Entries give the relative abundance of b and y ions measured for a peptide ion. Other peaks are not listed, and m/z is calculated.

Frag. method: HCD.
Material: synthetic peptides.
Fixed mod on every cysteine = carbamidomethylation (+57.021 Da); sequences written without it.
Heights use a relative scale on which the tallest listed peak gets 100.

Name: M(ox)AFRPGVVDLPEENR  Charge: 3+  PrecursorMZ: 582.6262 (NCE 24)
[175.1190, 1%] [y1]
[219.0798, 4%] [b2]
[261.6283, 1%] [b4++]
[289.1619, 3%] [y2]
[322.6536, 55%] [y5++]
[338.6654, 1%] [b6++]
[366.1482, 1%] [b3]
[379.1956, 8%] [y6++]
[388.1996, 12%] [b7++]
[418.2045, 3%] [y3]
[436.7090, 1%] [y7++]
[437.7338, 9%] [b8++]
[486.2433, 2%] [y8++]
[495.2473, 57%] [b9++]
[522.2493, 4%] [b4]
[547.2471, 6%] [y4]
[551.7893, 11%] [b10++]
[600.3157, 1%] [b11++]
[612.8146, 1%] [y11++]
[644.2998, 100%] [y5]
[676.3235, 2%] [b6]
[690.8651, 2%] [y12++]
[729.3583, 1%] [b13++]
[757.3839, 8%] [y6]
[764.3994, 13%] [y13++]
[775.3920, 16%] [b7]
[799.9179, 6%] [y14++]
[872.4108, 17%] [y7]
[874.4604, 5%] [b8]
[971.4792, 3%] [y8]
[989.4873, 31%] [b9]
[1102.5714, 13%] [b10]
[1224.6219, 1%] [y11]

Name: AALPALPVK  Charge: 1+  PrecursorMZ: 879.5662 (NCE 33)
[143.0815, 1%] [b2]
[147.1128, 15%] [y1]
[246.1812, 6%] [y2]
[256.1656, 13%] [b3]
[343.2340, 100%] [y3]
[353.2183, 19%] [b4]
[424.2554, 68%] [b5]
[456.3181, 16%] [y4]
[527.3552, 1%] [y5]
[537.3395, 20%] [b6]
[624.4079, 47%] [y6]
[634.3923, 2%] [b7]
[733.4607, 1%] [b8]
[737.4920, 6%] [y7]

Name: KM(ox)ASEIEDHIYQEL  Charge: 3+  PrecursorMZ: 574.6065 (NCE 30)
[132.1019, 80%] [y1]
[261.1445, 11%] [y2]
[276.1376, 4%] [b2]
[347.1747, 2%] [b3]
[434.2068, 3%] [b4]
[529.2346, 100%] [b9++]
[563.2494, 27%] [b5]
[585.7766, 80%] [b10++]
[667.3083, 76%] [b11++]
[676.3334, 32%] [b6]
[723.8410, 2%] [y12++]
[731.3376, 78%] [b12++]
[795.8589, 54%] [b13++]
[805.3760, 4%] [b7]
[917.4363, 5%] [y7]
[920.4030, 12%] [b8]
[1057.4619, 10%] [b9]
[1170.5459, 6%] [b10]